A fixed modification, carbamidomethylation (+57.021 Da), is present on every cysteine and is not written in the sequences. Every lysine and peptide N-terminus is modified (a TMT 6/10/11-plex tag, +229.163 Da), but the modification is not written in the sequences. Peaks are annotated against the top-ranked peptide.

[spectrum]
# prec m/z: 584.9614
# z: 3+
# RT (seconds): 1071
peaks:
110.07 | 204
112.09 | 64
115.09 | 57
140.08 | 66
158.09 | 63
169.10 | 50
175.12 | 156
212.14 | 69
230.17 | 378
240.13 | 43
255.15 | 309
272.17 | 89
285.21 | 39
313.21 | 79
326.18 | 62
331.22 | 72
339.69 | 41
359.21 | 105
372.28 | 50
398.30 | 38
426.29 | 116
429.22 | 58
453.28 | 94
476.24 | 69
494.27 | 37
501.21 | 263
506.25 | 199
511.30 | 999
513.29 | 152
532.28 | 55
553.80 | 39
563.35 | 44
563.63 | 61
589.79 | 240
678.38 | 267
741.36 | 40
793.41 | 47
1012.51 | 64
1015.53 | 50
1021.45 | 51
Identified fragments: 175.12 (y1), 272.17 (y2), 511.30 (y5), 741.36 (y7), 506.25 (y9^2), 1012.51 (b6), 158.09 (y1-17), 255.15 (y2-17), 326.18 (y3-17), 494.27 (y5-17), 426.29 (b2-64), 563.35 (b3-64), 678.38 (b4-64), 563.63 (precursor-64^3), 169.10 (internal PA), 240.13 (internal PAA), 501.21 (internal DNRD), 110.07 (immonium H), 112.09 (immonium R-17), 230.17 (tag ion)
Candidate peptides:
1) M[+15.9949]LHDNRDDPAAPR - 90%
Chemical formula: C69[13C]4H118N23[15N]O24S | Error: +2.7 ppm | Intensity explained: 70% | Bonds covered: 5 of 12 | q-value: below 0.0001 | Observed mass: 1751.862 Da

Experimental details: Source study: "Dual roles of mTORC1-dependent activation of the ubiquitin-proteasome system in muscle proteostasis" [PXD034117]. The sample material stems from Mus musculus. The proteins had been digested by trypsin. MS used: Q Exactive HF.